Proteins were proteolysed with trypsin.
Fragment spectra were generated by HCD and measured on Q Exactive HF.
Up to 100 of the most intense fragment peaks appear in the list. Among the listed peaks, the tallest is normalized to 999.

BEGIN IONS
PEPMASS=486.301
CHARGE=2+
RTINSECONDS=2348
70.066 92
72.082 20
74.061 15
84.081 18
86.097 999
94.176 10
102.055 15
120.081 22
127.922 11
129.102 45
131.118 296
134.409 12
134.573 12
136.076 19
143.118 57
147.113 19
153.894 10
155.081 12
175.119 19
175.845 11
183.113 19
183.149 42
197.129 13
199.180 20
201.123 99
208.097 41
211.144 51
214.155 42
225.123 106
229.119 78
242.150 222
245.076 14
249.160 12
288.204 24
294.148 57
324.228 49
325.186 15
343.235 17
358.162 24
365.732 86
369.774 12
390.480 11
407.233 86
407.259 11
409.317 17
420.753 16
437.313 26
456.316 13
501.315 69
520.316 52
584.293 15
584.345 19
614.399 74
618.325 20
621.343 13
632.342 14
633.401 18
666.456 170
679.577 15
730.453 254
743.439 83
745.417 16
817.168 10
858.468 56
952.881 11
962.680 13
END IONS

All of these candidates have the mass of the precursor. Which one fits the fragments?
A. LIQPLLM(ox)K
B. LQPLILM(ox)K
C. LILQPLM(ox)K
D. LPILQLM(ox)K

Best fit: B
Matched fragment ions of the b and y series: 5 for A, 8 for B, 5 for C and 6 for D.

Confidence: very strong, 99%
Peak labels: 70.07 (P immonium); 84.08 (K-NH3 immonium); 86.10 (L/I immonium); 129.10 (y1-H2O); 147.11 (y1); 183.15 (internal-PL-CO); 211.14 (internal-PL); 214.16 (a2); 225.12 (b2-NH3); 242.15 (b2); 294.15 (y2); 324.23 (internal-PLI); 343.24 (y3-CH4SO); 365.73 (y6 2+); 407.23 (y3); 437.31 (internal-PLIL); 456.32 (y4-CH4SO); 520.32 (y4); 584.35 (internal-PLILM(ox)); 633.40 (y5); 666.46 (y6-CH4SO); 730.45 (y6)